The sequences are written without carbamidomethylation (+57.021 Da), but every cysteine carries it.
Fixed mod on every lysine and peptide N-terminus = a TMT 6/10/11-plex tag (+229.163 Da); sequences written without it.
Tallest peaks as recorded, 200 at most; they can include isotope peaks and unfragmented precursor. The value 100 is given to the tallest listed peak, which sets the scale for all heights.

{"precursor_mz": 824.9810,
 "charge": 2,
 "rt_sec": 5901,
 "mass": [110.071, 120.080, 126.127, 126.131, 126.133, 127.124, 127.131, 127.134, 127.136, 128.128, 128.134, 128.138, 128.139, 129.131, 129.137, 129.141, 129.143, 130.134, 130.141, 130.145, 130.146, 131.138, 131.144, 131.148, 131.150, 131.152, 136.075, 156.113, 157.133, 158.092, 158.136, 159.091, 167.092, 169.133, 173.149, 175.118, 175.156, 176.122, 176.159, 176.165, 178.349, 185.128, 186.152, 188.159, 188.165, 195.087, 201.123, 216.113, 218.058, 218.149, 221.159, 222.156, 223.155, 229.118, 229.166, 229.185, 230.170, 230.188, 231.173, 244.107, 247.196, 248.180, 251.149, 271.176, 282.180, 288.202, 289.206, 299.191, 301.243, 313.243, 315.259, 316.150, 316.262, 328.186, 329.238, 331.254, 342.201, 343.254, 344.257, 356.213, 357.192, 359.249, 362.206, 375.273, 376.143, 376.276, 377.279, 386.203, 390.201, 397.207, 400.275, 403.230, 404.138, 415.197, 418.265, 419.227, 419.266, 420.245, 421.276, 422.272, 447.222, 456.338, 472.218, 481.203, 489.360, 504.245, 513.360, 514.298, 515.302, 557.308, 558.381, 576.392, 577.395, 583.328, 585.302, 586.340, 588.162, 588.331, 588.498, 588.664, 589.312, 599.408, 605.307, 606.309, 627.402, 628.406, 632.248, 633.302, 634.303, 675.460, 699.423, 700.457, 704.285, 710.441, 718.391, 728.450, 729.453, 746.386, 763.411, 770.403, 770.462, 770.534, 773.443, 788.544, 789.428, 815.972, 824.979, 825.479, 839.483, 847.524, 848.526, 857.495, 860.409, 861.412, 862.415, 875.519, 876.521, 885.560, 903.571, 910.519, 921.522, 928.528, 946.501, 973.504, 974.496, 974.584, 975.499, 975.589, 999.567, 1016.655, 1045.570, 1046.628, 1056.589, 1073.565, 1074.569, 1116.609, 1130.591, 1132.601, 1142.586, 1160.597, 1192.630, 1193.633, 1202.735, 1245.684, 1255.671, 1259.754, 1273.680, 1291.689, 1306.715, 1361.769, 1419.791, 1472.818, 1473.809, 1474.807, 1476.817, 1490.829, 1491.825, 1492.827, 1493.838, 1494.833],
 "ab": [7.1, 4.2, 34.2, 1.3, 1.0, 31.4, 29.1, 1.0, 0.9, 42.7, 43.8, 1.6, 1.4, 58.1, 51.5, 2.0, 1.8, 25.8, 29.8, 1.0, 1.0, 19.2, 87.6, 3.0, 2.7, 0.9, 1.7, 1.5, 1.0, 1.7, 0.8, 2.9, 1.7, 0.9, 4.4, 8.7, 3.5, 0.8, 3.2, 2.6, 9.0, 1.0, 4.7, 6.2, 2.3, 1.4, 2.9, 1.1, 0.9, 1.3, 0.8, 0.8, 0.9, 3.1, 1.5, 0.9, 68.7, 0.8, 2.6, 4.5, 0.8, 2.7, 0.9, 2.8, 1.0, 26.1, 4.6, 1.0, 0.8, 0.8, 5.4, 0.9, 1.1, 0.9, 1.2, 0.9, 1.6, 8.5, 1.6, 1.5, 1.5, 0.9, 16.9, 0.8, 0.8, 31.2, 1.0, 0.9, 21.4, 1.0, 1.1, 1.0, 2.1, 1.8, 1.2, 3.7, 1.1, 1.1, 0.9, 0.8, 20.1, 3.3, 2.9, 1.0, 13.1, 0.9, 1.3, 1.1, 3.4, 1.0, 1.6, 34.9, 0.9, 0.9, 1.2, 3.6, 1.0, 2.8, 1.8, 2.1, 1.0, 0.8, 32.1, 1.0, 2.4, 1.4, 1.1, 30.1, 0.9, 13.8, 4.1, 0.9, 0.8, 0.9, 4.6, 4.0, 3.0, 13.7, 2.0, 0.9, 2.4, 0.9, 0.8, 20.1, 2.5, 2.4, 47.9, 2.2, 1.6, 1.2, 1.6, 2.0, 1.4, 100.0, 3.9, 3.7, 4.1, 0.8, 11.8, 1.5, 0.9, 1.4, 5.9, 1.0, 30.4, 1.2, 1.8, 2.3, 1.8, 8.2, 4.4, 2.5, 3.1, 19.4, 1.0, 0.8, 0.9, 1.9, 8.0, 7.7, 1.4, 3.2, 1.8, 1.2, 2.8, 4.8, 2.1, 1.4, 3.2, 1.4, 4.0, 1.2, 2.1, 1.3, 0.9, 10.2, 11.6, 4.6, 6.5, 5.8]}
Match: CGWLDLVSLK (prob. 0.90)
PTMs: only the fixed ones
Formula: C70[13C]8H127N15[15N]2O19S
Calculated monoisotopic mass: 1647.9424 Da
Error: +3.1 ppm
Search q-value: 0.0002
From protein: Adenylosuccinate synthetase isozyme 2 (Adss2, P46664)
Residues: 338-347
Species: Mus musculus
Measured neutral mass: 1647.947 Da
Stretches of unproven order: none
Peak assignments: {"861.412": "b5", "131.144": "tag reporter", "230.170": "whole tag", "129.131": "tag reporter", "129.137": "tag reporter", "824.979": "parent++", "128.134": "tag reporter", "128.128": "tag reporter", "576.392": "y3", "126.127": "tag reporter", "605.307": "a3", "127.124": "tag reporter", "376.276": "y1", "974.496": "b6", "633.302": "b3", "130.141": "tag reporter", "127.131": "tag reporter", "130.134": "tag reporter", "390.201": "b1", "788.544": "y5", "447.222": "b2", "1073.565": "b7", "131.138": "tag reporter", "362.206": "a1", "675.460": "y4", "746.386": "b4", "489.360": "y2", "903.571": "y6", "1016.655": "y7", "1142.586": "b8-H2O", "1160.597": "b8", "946.501": "a6", "1259.754": "y9", "718.391": "a4", "244.107": "int. GW", "1045.570": "a7", "862.415": "b5 iso1", "419.227": "a2", "229.118": "int. LD", "131.148": "tag reporter", "159.091": "W immonium", "201.123": "int. SL", "472.218": "int. GWLD", "1255.671": "b9-H2O", "131.150": "tag reporter", "231.173": "whole tag iso1", "815.972": "parent-H2O++", "825.479": "parent++ iso1", "1273.680": "b9", "129.141": "tag reporter", "1132.601": "a8", "1202.735": "y8", "415.197": "int. WLD", "129.143": "tag reporter", "975.499": "b6 iso1", "558.381": "y3-H2O", "128.138": "tag reporter", "342.201": "int. LDL", "357.192": "int. GWL", "128.139": "tag reporter", "126.131": "tag reporter", "1245.684": "a9", "216.113": "int. GW-CO", "126.133": "tag reporter", "130.145": "tag reporter", "1074.569": "b7 iso1", "377.279": "y1 iso1", "127.134": "tag reporter", "606.309": "a3 iso1", "130.146": "tag reporter", "359.249": "y1-NH3", "328.186": "int. DLV", "770.534": "y5-H2O", "577.395": "y3 iso1", "127.136": "tag reporter", "131.152": "tag reporter", "634.303": "b3 iso1", "885.560": "y6-H2O"}

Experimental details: Species in the dataset: Homo sapiens and Mus musculus. Recorded for this sample: material: patient-derived xenograft tumor; clinical group: ER-positive breast cancer; fraction: 04. Enzyme used for proteolysis: trypsin. The mass spectrometer used was LTQ Orbitrap, with HCD as the fragmentation method.